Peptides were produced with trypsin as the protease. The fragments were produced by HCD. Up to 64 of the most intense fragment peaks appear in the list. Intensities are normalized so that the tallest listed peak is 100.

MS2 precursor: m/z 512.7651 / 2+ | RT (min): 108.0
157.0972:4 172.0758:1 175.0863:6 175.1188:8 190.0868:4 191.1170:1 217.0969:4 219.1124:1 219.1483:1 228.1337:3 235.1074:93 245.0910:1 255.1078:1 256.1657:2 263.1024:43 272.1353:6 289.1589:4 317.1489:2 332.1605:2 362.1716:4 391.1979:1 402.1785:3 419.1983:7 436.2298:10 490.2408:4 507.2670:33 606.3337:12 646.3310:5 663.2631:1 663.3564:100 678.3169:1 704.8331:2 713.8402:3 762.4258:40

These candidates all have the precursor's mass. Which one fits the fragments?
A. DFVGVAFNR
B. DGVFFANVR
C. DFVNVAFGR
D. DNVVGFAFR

A; DFVGVAFNR.

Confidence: 99%
Fragment annotation: internal VG at 157.0972, y1 at 175.1188, internal AF-CO at 191.1170, internal AF at 219.1124, internal GVA at 228.1337, a2 at 235.1074, b2-H2O at 245.0910, internal VGV at 256.1657, b2 at 263.1024, y2-NH3 at 272.1353, y2 at 289.1589, b3 at 362.1716, y3 at 436.2298, y4-NH3 at 490.2408, y4 at 507.2670, y5 at 606.3337, y6-NH3 at 646.3310, y6 at 663.3564, y7 at 762.4258